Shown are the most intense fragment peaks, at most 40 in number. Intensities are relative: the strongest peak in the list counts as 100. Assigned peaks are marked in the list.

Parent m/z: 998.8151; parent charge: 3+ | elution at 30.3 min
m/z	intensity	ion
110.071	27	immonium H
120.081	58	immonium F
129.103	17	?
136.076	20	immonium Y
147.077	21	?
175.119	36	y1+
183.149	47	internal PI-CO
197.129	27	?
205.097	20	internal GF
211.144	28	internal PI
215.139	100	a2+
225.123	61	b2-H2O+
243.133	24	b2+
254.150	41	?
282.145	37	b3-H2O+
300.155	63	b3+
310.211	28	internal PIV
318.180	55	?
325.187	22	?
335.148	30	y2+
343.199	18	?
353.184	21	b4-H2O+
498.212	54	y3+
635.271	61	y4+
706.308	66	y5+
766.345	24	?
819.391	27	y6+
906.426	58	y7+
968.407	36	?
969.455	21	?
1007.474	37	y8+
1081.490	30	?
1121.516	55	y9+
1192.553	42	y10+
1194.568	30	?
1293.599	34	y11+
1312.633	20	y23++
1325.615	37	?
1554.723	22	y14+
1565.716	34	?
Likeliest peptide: ELGAPIVMHDYLTGGFTANTSLAHYC[Carbamidomethyl]R - firm, 99%
Modified residues: carbamidomethylation on C26
Molecular formula: C132H200N36O40S2
Calculated monoisotopic mass: 2993.4164 Da
Precursor mass error: +2.4 ppm
Explained intensity: 72%
Bond coverage: 15 of 26
Source protein: Ribulose bisphosphate carboxylase large chain (rbcL, A0A0G2QXK2)
Location: 259-285
Neutral mass: 2993.423 Da

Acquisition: Digested with trypsin. Spectrometer: Q Exactive.